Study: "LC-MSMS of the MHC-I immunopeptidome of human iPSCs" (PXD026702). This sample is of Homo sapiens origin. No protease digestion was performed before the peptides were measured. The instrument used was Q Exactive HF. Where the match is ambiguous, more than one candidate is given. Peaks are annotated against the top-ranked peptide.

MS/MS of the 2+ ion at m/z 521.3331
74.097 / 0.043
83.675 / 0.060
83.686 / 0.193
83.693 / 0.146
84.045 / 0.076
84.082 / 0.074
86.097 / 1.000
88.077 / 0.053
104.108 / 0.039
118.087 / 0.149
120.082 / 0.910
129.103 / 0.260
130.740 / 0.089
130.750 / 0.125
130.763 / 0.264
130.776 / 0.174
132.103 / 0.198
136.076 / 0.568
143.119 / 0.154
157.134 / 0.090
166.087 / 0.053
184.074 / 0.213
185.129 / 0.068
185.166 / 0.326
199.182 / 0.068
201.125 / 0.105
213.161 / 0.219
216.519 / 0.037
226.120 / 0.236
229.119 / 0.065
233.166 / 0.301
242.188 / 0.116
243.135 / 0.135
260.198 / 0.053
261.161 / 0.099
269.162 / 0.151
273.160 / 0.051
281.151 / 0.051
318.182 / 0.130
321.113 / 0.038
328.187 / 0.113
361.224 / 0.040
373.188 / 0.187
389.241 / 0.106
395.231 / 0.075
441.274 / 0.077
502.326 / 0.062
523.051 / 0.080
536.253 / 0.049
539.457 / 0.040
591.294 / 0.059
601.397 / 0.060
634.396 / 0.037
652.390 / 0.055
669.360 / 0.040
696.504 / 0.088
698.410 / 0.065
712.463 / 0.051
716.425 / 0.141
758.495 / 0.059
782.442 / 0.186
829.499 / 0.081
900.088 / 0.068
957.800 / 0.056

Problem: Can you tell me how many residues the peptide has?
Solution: Its length is 9 residues.

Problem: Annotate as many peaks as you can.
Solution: 84.045 is immonium E-H2O, 84.082 is immonium K-NH3, 86.097 is immonium L/I, 132.103 is y1, 185.166 is a2, 213.161 is b2, 243.135 is y2-H2O, 328.187 is int IDV, 389.241 is y3, 441.274 is b4, 502.326 is y4, 601.397 is y5, 698.410 is y6-H2O, 716.425 is y6, 829.499 is y7

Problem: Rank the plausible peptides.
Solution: VLIDVLKEL - 99%

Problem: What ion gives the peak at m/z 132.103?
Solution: Peak m/z 132.103 -> y1: the last residue (L), charge 1+.